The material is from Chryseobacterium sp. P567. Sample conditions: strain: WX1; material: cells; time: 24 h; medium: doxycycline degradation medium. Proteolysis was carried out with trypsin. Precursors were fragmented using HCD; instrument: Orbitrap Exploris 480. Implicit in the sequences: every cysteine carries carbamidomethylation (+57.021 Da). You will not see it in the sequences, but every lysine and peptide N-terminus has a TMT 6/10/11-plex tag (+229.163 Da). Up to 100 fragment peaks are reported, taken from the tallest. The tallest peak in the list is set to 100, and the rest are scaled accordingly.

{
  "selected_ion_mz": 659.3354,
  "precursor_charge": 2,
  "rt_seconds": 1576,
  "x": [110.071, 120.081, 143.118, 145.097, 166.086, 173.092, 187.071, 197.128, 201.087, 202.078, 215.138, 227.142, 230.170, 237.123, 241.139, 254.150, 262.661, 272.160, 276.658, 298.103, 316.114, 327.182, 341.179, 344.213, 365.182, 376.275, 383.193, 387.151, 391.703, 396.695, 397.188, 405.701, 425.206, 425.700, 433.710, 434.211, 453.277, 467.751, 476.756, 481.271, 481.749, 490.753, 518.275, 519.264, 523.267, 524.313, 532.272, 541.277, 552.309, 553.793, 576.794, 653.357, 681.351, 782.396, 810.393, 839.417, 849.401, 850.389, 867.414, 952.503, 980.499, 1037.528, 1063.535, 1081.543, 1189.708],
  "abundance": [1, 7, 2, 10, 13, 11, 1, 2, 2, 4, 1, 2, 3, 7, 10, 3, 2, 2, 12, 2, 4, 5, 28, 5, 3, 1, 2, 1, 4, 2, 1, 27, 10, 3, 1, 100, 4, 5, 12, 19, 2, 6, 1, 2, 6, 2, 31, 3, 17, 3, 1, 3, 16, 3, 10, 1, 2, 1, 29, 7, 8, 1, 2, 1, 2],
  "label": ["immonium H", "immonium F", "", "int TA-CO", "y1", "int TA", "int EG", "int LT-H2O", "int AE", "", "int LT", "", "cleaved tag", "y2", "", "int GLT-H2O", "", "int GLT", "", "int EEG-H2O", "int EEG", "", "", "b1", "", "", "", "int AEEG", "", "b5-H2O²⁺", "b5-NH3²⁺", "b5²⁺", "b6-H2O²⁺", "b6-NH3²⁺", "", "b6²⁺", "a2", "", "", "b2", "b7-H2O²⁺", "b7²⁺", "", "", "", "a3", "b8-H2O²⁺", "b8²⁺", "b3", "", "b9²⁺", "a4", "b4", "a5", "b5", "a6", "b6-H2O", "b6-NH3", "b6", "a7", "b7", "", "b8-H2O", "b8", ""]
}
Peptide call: NHAEEGLTAF
Assignment confidence: 99%
PTMs: only the fixed ones; Calculated monoisotopic mass: 1316.6564 Da; Peptide ends: one end was not made by the enzyme; Residues whose order the peaks leave open: none